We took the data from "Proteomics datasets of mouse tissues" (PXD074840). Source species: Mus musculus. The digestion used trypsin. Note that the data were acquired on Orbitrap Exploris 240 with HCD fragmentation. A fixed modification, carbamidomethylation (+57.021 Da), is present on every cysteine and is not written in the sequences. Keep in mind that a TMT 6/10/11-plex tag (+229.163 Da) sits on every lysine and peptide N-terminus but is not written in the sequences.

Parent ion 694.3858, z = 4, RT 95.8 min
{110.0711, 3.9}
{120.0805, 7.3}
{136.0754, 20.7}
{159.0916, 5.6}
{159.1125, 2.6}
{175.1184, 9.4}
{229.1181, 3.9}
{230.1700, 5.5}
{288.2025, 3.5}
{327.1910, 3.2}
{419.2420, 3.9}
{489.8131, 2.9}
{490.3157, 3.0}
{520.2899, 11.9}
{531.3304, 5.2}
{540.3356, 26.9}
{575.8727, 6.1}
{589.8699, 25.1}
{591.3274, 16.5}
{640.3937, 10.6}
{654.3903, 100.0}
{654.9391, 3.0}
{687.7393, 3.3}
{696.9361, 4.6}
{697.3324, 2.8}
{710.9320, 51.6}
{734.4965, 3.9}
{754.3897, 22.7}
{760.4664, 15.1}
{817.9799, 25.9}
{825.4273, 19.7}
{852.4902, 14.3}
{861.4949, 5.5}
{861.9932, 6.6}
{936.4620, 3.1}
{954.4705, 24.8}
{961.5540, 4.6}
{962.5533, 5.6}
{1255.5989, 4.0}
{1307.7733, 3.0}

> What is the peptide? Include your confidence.
FKPFTVEIVDSVEAYATMLR - very high

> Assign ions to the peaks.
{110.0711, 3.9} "none"
{120.0805, 7.3} "immonium F"
{136.0754, 20.7} "immonium Y"
{159.0916, 5.6} "none"
{159.1125, 2.6} "none"
{175.1184, 9.4} "y1"
{229.1181, 3.9} "internal-VE"
{230.1700, 5.5} "cleaved tag"
{288.2025, 3.5} "y2"
{327.1910, 3.2} "none"
{419.2420, 3.9} "y3"
{489.8131, 2.9} "b4++"
{490.3157, 3.0} "b4++ M+1"
{520.2899, 11.9} "y4"
{531.3304, 5.2} "b5-H2O++"
{540.3356, 26.9} "b5++"
{575.8727, 6.1} "none"
{589.8699, 25.1} "b6++"
{591.3274, 16.5} "y5"
{640.3937, 10.6} "none"
{654.3903, 100.0} "b7++"
{654.9391, 3.0} "none"
{687.7393, 3.3} "none"
{696.9361, 4.6} "none"
{697.3324, 2.8} "none"
{710.9320, 51.6} "b8++"
{734.4965, 3.9} "b2"
{754.3897, 22.7} "y6"
{760.4664, 15.1} "b9++"
{817.9799, 25.9} "b10++"
{825.4273, 19.7} "y7"
{852.4902, 14.3} "b11-H2O++"
{861.4949, 5.5} "b11++"
{861.9932, 6.6} "b11++ M+1"
{936.4620, 3.1} "y8-H2O"
{954.4705, 24.8} "y8"
{961.5540, 4.6} "none"
{962.5533, 5.6} "none"
{1255.5989, 4.0} "y11"
{1307.7733, 3.0} "b7"

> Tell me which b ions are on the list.
b2, b4, b5, b6, b7, b8, b9, b10 and b11.

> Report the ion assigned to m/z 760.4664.
The signal at m/z 760.4664 is annotated b9++: the first 9 residues (FKPFTVEIV), charge 2+.

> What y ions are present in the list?
y1, y2, y3, y4, y5, y6, y7, y8 and y11.